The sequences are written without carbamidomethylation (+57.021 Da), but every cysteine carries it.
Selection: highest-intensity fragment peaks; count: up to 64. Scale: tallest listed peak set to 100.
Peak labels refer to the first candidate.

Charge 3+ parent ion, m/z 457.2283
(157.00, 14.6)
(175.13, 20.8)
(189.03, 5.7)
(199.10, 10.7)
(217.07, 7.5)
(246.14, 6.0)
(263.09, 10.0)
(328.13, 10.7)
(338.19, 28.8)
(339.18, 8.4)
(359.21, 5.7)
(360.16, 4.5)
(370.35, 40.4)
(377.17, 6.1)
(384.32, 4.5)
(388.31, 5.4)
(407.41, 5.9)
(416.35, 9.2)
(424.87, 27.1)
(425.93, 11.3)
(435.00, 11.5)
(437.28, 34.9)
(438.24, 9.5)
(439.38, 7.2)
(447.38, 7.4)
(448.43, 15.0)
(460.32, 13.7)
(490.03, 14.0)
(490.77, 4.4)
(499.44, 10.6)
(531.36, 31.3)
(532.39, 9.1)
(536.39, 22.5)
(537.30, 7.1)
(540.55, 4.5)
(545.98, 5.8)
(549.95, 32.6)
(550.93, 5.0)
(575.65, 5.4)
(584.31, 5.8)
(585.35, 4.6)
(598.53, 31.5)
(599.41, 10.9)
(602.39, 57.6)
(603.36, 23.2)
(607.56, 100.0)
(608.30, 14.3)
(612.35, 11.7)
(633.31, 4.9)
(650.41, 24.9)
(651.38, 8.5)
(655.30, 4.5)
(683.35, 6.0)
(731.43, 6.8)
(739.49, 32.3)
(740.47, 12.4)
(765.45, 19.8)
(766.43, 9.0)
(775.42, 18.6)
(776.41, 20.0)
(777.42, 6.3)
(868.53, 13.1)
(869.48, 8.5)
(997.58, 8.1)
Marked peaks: 175.13: y1 | 246.14: y2 | 359.21: y3 | 370.35: y7++ | 435.00: y8++ | 460.32: y4 | 499.44: y9++ | 531.36: y5 | 532.39: y5 iso1 | 549.95: y10++ | 598.53: b12++ | 602.39: y6 | 603.36: y6 iso1 | 607.56: y11++ | 739.49: y7 | 740.47: y7 iso1 | 868.53: y8 | 869.48: y8 iso1 | 997.58: y9
Matches:
1) GVDTEEHAATIAR (prob. 99%)
Modified residues: none
Error: -0.2 ppm
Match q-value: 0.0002
Observed mass: 1368.663 Da

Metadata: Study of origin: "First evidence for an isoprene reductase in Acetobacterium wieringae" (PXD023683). An anaerobic enrichment culture dominated by Acetobacterium wieringae (with a minor Comamonas sp.) was grown on H2/bicarbonate with or without isoprene to find proteins involved in isoprene reduction to methylbutene. Label-free comparative metaproteomics of replicate cultures from both conditions was combined with metagenome-assembled genomes. Recorded for this sample: organism: enrichment culture (Acetobacterium wieringae and Comamonas sp.); material: cells; medium: H2/bicarbonate minimal medium; treatment: isoprene; time: 10 days. The peptides come from proteins digested with trypsin. Acquisition details: instrument Orbitrap Fusion Lumos, fragmentation HCD. MS2 resolution: low (0.5 m/z tolerance).